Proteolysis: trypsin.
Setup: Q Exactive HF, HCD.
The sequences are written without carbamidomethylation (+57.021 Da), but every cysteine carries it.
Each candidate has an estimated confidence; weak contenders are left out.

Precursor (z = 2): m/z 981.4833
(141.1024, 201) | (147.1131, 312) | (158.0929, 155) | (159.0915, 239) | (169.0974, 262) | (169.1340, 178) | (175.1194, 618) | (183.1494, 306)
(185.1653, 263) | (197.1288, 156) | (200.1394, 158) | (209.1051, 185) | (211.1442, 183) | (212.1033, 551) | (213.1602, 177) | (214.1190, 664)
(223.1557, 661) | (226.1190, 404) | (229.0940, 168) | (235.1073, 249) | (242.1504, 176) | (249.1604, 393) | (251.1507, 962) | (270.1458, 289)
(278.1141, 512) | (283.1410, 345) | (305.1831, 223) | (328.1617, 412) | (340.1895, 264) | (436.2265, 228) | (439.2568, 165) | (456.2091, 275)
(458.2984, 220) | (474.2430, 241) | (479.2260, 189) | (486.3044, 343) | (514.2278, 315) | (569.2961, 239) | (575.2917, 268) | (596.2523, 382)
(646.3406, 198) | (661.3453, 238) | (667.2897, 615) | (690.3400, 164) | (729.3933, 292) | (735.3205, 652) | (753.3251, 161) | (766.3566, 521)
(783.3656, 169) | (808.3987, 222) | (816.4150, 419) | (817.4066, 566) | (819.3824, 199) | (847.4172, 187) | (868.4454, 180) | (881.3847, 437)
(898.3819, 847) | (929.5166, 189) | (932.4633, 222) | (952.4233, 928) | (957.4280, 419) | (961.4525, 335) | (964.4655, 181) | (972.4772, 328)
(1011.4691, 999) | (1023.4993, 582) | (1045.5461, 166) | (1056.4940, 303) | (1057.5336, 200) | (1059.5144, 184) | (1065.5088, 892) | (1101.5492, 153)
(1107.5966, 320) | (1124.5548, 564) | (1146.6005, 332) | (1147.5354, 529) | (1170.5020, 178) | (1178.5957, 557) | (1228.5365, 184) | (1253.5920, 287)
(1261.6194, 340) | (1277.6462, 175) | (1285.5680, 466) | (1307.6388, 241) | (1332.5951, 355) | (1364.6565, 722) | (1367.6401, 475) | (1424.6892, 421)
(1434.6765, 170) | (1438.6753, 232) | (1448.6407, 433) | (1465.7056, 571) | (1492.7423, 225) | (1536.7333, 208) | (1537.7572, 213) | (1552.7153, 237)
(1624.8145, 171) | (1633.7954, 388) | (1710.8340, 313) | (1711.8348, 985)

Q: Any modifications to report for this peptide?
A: None.

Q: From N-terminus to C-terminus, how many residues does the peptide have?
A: 16 residues long.

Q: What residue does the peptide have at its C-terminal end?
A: Arginine, i.e. R.

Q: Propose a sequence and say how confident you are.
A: HLSSLYDTLLEQNLCR - 90%

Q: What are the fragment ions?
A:
* 1711.8348 = y14
* 251.1507 = b2
* 223.1557 = a2
* 175.1194 = y1
* 1424.6892 = y11
* 1261.6194 = y10
* 1146.6005 = y9
* 972.4772 = parent-H2O++
* 932.4633 = y7
* 1537.7572 = y12
* 819.3824 = y6
* 847.4172 = y14-H2O++
* 1624.8145 = y13
* 1045.5461 = y8
* 690.3400 = y5
* 158.0929 = y1-NH3
Likely also present: VNNPATGEIIADVACMGTK, 2+, precursor 980.98. Ions: y1 147.1131, b2 214.1190, y3 305.1831, b3 328.1617, y4 436.2265, y5 596.2523, y6 667.2897, y7 766.3566, b8 783.3656, y8 881.3847, y9 952.4233, y10 1065.5088, y11 1178.5957, y12 1307.6388, y13 1364.6565, y14 1465.7056, y15 1536.7333, y16 1633.7954